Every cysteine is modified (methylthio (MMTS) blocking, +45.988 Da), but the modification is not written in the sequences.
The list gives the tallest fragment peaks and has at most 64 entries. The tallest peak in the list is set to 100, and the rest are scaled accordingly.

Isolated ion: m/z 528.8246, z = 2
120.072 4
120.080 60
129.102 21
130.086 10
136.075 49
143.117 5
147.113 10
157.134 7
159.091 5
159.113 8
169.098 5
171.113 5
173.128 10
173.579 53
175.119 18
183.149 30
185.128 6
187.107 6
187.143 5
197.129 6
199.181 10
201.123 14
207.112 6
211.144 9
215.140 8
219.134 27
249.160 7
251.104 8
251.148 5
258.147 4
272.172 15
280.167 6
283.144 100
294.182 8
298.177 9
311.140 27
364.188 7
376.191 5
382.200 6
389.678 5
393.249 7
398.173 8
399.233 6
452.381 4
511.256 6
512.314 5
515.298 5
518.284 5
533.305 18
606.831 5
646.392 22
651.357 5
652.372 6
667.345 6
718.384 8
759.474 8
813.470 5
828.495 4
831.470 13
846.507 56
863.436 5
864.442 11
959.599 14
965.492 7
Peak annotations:
y_1+ +R 175.12
y_5+ 533.31
y_6+ +I 646.39
y_7+ +L 759.47
y_8+ +S 846.51
y_9+ +L 959.60
b_2+ +PL 211.14
b_3+ +S 298.18
y_5-H2O+ 515.30
y_8-H2O+ 828.50
b_3-H2O+ 280.17
b_4-H2O+ 393.25
a_2+ 183.15
internal IGS 258.15
Ranking:
1. PLSLIGSTLR: 0.99
Modified residues: none | Theoretical neutral mass: 1055.6339 Da | Intensity explained: 25% | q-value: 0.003 | Protein match: Dedicator of cytokinesis protein 10 (Dock10, Q8BZN6) | Residues: 1316-1325 | Residues the ladder does not order: G6-L9

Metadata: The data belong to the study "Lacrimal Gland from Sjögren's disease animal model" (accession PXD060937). Sample: Mus musculus. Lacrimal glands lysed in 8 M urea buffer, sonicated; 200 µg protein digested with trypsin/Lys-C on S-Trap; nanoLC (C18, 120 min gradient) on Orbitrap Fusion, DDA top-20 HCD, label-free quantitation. The sample: material: lacrimal gland; strain: NOR/LtJ (NOD-derived); health: Sjögren's disease model (dry eye); time: 38 weeks of age; extract: urea lysate, S-Trap tryptic digest. The sample was digested using trypsin. Mass spectrometer Orbitrap Fusion ETD, fragmentation HCD.